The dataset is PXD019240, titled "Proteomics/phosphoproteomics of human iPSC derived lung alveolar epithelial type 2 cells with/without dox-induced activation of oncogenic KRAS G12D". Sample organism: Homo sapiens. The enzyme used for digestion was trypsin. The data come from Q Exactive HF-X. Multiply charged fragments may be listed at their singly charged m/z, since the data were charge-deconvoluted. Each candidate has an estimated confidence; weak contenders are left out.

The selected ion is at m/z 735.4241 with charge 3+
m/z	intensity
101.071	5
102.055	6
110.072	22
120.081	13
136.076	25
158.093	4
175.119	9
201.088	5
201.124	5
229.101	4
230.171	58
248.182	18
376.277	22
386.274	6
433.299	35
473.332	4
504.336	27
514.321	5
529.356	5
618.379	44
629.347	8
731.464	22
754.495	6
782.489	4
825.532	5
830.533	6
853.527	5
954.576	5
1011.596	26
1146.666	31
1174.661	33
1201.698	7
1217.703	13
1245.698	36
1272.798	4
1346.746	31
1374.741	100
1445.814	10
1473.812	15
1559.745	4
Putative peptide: (+229.16)-RLPWATGYAEVINAGK(+229.16) - 99%
Chemical formula: C96[13C]8H164N24[15N]2O26 | Share of listed intensity explained: 83% | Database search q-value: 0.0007 | Protein match: Protein phosphatase 1H (PPM1H, Q9ULR3) | Stretches of unproven order: L2-W4
Peak assignments:
| m/z | ion |
|---|---|
| 102.06 | E immonium |
| 136.08 | Y immonium |
| 201.09 | int. AE |
| 230.17 | tag ion |
| 376.28 | y1 |
| 386.27 | b1 |
| 433.30 | y2 |
| 504.34 | y3 |
| 618.38 | y4 |
| 731.46 | y5 |
| 754.50 | a4 |
| 782.49 | b4 |
| 825.53 | a5 |
| 830.53 | y6 |
| 853.53 | b5 |
| 954.58 | b6 |
| 1011.60 | b7 |
| 1146.67 | a8 |
| 1174.66 | b8 |
| 1217.70 | a9 |
| 1245.70 | b9 |
| 1346.75 | a10 |
| 1374.74 | b10 |
| 1445.81 | a11 |
| 1473.81 | b11 |